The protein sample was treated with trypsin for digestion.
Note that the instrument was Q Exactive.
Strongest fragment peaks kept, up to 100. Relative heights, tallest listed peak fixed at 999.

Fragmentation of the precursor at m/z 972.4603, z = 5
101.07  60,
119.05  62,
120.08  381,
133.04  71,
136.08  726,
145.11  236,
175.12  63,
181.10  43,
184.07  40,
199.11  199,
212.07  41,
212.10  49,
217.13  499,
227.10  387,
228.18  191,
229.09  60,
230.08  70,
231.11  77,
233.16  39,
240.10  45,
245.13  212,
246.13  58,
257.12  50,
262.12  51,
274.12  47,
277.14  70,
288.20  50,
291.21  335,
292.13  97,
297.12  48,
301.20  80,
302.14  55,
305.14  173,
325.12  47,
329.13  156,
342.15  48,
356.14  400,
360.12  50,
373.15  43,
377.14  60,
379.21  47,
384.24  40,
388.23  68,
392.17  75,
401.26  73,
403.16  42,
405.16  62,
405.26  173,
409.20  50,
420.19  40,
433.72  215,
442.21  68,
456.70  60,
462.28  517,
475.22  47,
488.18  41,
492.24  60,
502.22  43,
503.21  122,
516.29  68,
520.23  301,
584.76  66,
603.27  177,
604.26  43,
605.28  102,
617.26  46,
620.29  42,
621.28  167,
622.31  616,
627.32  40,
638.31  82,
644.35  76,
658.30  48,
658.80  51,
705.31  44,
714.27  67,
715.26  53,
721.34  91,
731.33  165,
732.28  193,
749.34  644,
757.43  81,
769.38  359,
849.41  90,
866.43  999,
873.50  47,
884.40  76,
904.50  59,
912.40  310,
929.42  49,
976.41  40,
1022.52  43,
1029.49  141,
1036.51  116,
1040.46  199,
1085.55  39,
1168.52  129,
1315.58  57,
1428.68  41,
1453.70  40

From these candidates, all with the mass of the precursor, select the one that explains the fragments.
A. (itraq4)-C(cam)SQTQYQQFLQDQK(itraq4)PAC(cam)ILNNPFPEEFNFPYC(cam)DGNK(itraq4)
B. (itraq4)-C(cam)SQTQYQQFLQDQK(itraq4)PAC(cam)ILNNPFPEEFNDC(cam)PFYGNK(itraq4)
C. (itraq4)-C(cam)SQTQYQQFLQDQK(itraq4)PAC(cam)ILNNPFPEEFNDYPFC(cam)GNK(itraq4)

C

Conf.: very strong, 99%
Marked peaks:
- Imm-Q, 101.07
- Imm-F, 120.08
- Imm-C(cam), 133.04
- Imm-Y, 136.08
- tag ion, 145.11
- int PE-CO, 199.11
- int NP, 212.10
- int PF-CO, 217.13
- int PE, 227.10
- int NN, 229.09
- int ND, 230.08
- int PF, 245.13
- int C(cam)I-CO, 246.13
- int QQ, 257.12
- int FN, 262.12
- int C(cam)I, 274.12
- a1, 277.14
- y1, 291.21
- int QY, 292.13
- b1, 305.14
- int PAC(cam), 329.13
- int PEE, 356.14
- int FND, 377.14
- y2-NH3, 388.23
- b2, 392.17
- int QK(itraq4), 401.26
- int PFC(cam), 405.16
- y2, 405.26
- int QYQ, 420.19
- y6^2, 433.72
- int PAC(cam)I, 442.21
- y3, 462.28
- a3, 492.24
- b3-H2O, 502.22
- int FPEE, 503.21
- int DQK(itraq4), 516.29
- b3, 520.23
- b4-H2O, 603.27
- y4-NH3, 605.28
- b4, 621.28
- y4, 622.31
- int QDQK(itraq4), 644.35
- a5, 721.34
- b5-H2O, 731.33
- b5, 749.34
- y5, 769.38
- y6-NH3, 849.41
- y6, 866.43
- a6, 884.40
- b6, 912.40
- y7, 1029.49
- b14^2, 1036.51
- b7, 1040.46
- b8, 1168.52
- b9, 1315.58
- b10, 1428.68